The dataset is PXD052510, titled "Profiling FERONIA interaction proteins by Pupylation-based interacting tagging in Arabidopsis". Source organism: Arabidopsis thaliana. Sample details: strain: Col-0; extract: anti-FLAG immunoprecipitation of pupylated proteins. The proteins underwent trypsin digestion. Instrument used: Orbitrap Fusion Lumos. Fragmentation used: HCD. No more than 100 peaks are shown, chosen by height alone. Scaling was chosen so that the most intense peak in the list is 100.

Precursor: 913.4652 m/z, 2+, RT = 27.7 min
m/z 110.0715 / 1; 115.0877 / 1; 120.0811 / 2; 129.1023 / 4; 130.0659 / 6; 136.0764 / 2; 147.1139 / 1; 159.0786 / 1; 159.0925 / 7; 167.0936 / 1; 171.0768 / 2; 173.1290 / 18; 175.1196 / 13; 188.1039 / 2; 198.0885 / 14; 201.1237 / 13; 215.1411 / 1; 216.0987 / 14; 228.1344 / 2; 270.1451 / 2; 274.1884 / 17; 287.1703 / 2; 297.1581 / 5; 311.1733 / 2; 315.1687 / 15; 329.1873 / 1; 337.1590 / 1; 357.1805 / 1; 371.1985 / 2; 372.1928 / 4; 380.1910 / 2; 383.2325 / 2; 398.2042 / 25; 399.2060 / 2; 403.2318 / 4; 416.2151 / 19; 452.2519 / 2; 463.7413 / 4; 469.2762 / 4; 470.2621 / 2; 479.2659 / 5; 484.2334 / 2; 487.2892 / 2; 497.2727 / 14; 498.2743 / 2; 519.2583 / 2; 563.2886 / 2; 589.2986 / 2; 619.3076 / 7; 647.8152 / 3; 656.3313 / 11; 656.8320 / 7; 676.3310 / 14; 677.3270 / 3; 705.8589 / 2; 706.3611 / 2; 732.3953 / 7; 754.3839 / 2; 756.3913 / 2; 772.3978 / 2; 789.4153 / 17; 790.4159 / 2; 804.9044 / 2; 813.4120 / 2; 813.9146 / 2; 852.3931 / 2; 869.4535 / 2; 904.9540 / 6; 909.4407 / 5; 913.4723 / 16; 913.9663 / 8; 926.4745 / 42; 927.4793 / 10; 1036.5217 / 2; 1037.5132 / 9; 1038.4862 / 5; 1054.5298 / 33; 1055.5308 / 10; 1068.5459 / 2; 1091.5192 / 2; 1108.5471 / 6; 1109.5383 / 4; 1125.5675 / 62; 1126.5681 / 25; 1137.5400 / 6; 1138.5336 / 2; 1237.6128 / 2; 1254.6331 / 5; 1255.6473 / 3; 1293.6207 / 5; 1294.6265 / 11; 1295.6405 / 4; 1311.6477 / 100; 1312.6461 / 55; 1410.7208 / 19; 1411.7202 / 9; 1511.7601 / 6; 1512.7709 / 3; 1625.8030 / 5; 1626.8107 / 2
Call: SLNTVWAQHLSE(+57.02)EVR [0.80]; alternatively other [0.20]
Precursor neutral mass: 1824.916 Da
Peaks accounted for:
| m/z | ion |
|---|---|
| 1311.6477 | y10 |
| 1125.5675 | y9 |
| 1312.6461 | y10 iso1 |
| 926.4745 | y7 |
| 1054.5298 | y8 |
| 398.2042 | b4-H2O |
| 1126.5681 | y9 iso1 |
| 416.2151 | b4 |
| 1410.7208 | y11 |
| 173.1290 | a2 |
| 789.4153 | y6 |
| 274.1884 | y2 |
| 913.4723 | parent++ |
| 315.1687 | b3 |
| 497.2727 | b5-H2O |
| 198.0885 | int. NT-H2O |
| 216.0987 | int. NT |
| 676.3310 | y5 |
| 201.1237 | b2 |
| 175.1196 | y1 |
| 1294.6265 | y10-NH3 |
| 656.3313 | y10++ |
| 1055.5308 | y8 iso1 |
| 927.4793 | y7 iso1 |
| 1411.7202 | y11 iso1 |
| 1037.5132 | b9 |
| 913.9663 | parent++ iso1 |
| 159.0925 | immonium W |
| 656.8320 | y10++ iso1 |
| 904.9540 | parent-NH3++ |
| 1108.5471 | y9-NH3 |
| 1511.7601 | y12 |
| 1625.8030 | y13 |
| 909.4407 | y7-NH3 |
| 1293.6207 | y10-H2O |
| 297.1581 | b3-H2O |
| 403.2318 | y3 |
| 1295.6405 | y10-NH3 iso1 |
| 463.7413 | y7++ |
| 647.8152 | y10-NH3++ |
| 1512.7709 | y12 iso1 |
| 706.3611 | y11++ iso1 |
| 756.3913 | y12++ |
| 772.3978 | b7 |
| 563.2886 | y9++ |
| 804.9044 | y13-NH3++ |
| 188.1039 | int. NT-CO |
| 399.2060 | b4-H2O iso1 |
| 813.9146 | y13++ iso1 |
| 1626.8107 | y13 iso1 |
| 1036.5217 | y8-H2O |
| 287.1703 | a3 |
| 813.4120 | y13++ |
| 1237.6128 | b11 |
| 228.1344 | int. LN |
| 705.8589 | y11++ |
| 790.4159 | y6 iso1 |
| 498.2743 | b5-H2O iso1 |
| 519.2583 | b9++ |
| 754.3839 | b7-H2O |
| 589.2986 | y4 |
| 110.0715 | immonium H |